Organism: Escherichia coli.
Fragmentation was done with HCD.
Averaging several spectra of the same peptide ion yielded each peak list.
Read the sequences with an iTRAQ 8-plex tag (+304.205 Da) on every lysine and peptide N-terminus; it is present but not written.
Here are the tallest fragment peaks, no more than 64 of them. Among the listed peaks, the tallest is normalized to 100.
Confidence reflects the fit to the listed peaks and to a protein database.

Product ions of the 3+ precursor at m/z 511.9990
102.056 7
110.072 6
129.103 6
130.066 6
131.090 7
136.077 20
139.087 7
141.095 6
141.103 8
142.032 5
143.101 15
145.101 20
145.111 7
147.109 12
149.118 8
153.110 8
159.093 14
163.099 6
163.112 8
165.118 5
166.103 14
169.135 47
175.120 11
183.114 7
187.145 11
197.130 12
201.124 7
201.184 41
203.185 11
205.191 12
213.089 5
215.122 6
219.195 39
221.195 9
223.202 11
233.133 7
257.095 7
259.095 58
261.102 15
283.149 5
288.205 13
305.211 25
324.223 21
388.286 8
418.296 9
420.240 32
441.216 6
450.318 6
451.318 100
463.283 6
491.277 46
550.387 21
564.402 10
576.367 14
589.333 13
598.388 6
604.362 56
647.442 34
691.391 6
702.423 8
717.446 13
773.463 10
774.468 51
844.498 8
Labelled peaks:
305.211: intact tag
324.223: y_3++
420.240: b_1
451.318: y_1
463.283: a_2
491.277: b_2
550.387: y_2
576.367: a_3
604.362: b_3
647.442: y_3
717.446: b_4
774.468: b_5
Putative peptide: DALLGLPVK
Certainty: 0.99
PTMs: only the fixed ones; Cleavages seen: 8 of 8; Species: Escherichia coli; Order taken from the database: none